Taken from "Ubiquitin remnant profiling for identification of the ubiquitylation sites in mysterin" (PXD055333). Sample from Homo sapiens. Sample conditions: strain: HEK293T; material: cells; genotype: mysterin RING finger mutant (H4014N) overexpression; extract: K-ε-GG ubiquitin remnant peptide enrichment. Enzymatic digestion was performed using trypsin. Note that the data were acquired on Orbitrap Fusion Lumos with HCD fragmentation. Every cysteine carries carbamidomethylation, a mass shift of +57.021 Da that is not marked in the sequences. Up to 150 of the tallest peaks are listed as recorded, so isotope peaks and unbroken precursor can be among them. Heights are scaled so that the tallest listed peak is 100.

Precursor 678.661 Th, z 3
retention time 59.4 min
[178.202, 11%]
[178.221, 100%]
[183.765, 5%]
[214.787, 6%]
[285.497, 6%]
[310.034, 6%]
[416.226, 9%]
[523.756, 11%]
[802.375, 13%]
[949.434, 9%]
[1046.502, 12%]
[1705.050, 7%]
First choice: VPEK(+114.04)ADFSPFGNSQGPSR (60%)
Neutral mass: 2032.961 Da
Explained peaks:
416.226  y4
802.375  y8
1046.502  y10
523.756  y10(2+)